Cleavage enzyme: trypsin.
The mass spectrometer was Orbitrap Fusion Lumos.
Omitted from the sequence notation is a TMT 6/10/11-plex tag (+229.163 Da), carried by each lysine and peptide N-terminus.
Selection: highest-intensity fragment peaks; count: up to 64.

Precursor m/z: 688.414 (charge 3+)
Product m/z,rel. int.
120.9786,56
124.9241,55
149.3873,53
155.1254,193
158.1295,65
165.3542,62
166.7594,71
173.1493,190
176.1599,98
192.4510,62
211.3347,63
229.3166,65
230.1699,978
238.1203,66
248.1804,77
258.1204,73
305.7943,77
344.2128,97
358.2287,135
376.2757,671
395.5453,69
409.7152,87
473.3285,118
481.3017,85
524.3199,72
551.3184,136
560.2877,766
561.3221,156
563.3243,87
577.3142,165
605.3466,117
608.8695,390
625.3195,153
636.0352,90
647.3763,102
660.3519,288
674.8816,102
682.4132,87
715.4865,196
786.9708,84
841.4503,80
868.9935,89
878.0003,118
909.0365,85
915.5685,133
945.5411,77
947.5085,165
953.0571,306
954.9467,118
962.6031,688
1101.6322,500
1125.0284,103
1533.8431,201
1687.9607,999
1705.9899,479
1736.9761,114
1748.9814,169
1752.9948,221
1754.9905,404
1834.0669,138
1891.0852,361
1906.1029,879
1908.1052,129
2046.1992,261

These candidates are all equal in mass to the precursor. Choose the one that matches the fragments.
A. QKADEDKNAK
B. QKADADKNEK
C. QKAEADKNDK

Option C. How many b and y ions does each candidate match? 6 for A, 6 for B and 11 for C.

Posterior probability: 0.99
Peak labels: 376.2757 is y1+ | 605.3466 is y3+ | 962.6031 is y4+ | 674.8816 is y8++ | 358.2287 is b1+ | 715.4865 is b2+ | 915.5685 is b4+ | 1101.6322 is b6+ | 551.3184 is b6++ | 786.9708 is b8++ | 1687.9607 is b9+ | 682.4132 is precursor-H2O+++ | 230.1699 is tag ion